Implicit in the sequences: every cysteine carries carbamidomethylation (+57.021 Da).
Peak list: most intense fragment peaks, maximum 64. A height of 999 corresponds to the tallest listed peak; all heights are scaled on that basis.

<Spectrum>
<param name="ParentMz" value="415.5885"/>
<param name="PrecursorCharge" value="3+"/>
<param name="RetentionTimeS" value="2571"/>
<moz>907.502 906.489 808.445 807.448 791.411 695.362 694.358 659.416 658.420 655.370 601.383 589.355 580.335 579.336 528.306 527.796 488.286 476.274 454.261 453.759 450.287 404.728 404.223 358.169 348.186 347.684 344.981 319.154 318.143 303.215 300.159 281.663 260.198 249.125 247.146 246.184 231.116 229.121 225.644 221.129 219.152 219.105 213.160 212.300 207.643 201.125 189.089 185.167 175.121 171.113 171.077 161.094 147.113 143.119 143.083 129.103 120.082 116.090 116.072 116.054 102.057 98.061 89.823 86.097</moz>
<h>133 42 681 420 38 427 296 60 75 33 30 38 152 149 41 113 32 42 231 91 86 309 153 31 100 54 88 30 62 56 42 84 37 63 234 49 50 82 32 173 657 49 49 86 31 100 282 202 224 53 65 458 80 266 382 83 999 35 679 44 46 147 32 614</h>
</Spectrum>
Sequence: not identified

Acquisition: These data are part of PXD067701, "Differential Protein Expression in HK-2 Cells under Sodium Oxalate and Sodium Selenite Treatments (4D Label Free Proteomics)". The biological source of the sample is Homo sapiens. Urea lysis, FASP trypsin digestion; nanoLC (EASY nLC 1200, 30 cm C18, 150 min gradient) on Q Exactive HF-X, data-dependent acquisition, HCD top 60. Sample conditions: strain: HK-2; material: cells. The proteins underwent trypsin digestion. Tandem mass spectra were obtained by HCD.